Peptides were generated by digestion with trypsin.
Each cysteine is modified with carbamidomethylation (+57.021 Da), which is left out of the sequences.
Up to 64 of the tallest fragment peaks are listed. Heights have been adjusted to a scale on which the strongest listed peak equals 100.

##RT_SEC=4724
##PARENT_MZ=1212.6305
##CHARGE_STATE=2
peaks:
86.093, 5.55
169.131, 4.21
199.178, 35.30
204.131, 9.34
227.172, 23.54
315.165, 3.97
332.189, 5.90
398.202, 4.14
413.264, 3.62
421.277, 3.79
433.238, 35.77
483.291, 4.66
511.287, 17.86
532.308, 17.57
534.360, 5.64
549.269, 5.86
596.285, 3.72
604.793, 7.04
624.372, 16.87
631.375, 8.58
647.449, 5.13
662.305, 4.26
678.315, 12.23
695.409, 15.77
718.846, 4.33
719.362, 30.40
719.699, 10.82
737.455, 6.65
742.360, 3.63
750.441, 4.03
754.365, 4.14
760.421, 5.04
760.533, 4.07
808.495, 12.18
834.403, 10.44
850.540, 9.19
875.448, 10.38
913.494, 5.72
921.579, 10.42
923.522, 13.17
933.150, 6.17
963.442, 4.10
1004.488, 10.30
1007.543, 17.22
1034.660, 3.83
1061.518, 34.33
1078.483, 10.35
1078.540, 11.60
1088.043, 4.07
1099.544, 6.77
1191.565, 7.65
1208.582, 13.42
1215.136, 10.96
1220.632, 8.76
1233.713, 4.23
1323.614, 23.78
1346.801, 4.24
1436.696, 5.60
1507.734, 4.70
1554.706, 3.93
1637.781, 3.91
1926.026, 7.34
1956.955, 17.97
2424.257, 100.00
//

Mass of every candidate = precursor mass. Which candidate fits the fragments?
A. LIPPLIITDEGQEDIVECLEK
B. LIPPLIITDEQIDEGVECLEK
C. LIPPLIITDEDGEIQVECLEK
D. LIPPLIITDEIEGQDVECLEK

Answer: B

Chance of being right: 0.99
Peak labels: 549.269 y4; 678.315 y5; 834.403 y7; 963.442 y8; 1078.483 y9; 1191.565 y10; 596.285 y10^2; 1099.544 y19^2; 227.172 b2; 421.277 b4; 534.360 b5; 647.449 b6; 760.533 b7; 1233.713 b11; 1346.801 b12; 199.178 a2; 2424.257 parent